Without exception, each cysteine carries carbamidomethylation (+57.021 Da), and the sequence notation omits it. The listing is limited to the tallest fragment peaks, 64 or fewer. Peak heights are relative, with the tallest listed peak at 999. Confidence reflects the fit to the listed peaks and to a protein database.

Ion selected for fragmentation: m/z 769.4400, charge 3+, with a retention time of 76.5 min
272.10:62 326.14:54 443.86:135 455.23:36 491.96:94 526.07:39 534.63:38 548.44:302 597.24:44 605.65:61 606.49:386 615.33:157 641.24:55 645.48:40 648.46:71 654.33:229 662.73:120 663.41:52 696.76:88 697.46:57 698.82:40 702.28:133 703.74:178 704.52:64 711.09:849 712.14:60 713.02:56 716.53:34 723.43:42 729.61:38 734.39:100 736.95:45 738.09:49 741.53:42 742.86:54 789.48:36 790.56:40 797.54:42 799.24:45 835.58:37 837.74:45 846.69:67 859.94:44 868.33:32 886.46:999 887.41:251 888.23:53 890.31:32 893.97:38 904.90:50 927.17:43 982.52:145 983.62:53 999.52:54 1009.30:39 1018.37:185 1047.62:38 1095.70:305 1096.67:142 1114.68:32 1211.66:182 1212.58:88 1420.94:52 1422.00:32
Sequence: GIQRPGLLFLPDLPSSPFVPR
Assignment confidence: 0.99
Mods: none; Calculated monoisotopic mass: 2305.2947 Da; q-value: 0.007; Order not shown by the fragments: G1-R4, P5-L8, P17-V19, P20-R21
Assigned peaks: {"y2": 272.10, "y8 2+": 443.86, "b4": 455.23, "b9 2+": 491.96, "b10 2+": 548.44, "y11 2+": 606.49, "y5": 615.33, "y12 2+": 662.73, "y6": 702.28, "b13 2+": 711.09, "y7": 789.48, "b8": 835.58, "b16 2+": 846.69, "y8": 886.46, "y8 isotope": 887.41, "b9": 982.52, "b9 isotope": 983.62, "y9": 999.52, "b19 2+": 1018.37, "b10": 1095.70, "b10 isotope": 1096.67, "y10": 1114.68, "y11": 1211.66, "y11 isotope": 1212.58, "b13": 1420.94, "b13 isotope": 1422.00}

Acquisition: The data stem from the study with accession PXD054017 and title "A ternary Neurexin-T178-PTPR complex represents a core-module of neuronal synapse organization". Species listed for the study: Mus musculus and Rattus norvegicus. Sample details: material: brain membrane fraction; treatment: affinity purification with anti-GBRG2; method: Orbitrap Elite, CID top10. Protein digestion was performed with trypsin. The fragments were produced by CID. Expect fragment mass errors of up to 0.5 m/z.